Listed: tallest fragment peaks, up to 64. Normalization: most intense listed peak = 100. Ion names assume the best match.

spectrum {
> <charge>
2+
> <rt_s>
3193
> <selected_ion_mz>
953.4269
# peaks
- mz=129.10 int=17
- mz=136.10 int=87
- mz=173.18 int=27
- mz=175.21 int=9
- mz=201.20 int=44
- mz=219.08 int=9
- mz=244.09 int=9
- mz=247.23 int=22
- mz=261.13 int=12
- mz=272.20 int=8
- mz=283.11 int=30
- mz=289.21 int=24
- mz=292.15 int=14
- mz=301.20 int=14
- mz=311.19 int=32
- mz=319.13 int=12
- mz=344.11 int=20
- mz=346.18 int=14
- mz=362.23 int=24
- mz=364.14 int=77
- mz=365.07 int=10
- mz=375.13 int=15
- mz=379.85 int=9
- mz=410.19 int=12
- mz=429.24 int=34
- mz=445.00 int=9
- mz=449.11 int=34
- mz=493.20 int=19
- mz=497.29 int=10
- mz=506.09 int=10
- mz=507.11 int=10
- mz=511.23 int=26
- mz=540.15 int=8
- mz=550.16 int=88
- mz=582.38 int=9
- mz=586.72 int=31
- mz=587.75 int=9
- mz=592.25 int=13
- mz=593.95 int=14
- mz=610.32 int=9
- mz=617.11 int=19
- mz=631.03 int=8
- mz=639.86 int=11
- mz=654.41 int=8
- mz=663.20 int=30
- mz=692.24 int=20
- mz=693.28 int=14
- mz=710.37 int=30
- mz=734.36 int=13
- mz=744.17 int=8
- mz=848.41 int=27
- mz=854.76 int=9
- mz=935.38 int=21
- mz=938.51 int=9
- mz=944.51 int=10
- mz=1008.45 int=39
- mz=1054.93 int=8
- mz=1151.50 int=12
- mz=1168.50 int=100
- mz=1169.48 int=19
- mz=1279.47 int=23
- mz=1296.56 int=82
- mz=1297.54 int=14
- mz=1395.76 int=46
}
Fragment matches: 1168.50 is y9, 550.16 is y4, 136.10 is imm(Y), 1296.56 is y10, 364.14 is b3, 1395.76 is y11, 201.20 is b2, 1008.45 is y8, 449.11 is y3, 710.37 is a6, 663.20 is y5, 173.18 is a2, 848.41 is y7, 511.23 is b4, 289.21 is y2, 1279.47 is y10-17, 493.20 is b4-18, 1169.48 is y9 isotope, 346.18 is b3-18, 1297.54 is y10 isotope, 734.36 is y6, 592.25 is b5-18, 365.07 is b3 isotope, 944.51 is p-18(2+), 175.21 is y1, 610.32 is b5, 582.38 is a5, 272.20 is y2-17
Match: SLYFVQC(cam)C(cam)NAITC(cam)NR
Estimated probability: 99%
Monoisotopic mass: 1904.8332 Da
Explained intensity: 64%
Bond coverage: 13 of 14
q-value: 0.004
Observed mass: 1904.839 Da
Cleavage: one end was not made by the enzyme

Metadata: Sample source (organism): Sus scrofa domesticus. The study asks which proteins in seminal plasma extracellular vesicles relate to sperm motility in boars. Eight Duroc boars were split into high and low sperm motility groups (four each), and vesicle proteomes were compared by label-free LC-MS/MS alongside whole-transcriptome sequencing. Experimental condition: strain: Duroc; material: seminal plasma extracellular vesicles; method: nano-LC C18, Orbitrap Fusion Lumos, positive mode, data-dependent acquisition. Enzyme: trypsin. Fragment ions were generated by HCD. Fragment m/z values are accurate only to about 0.5.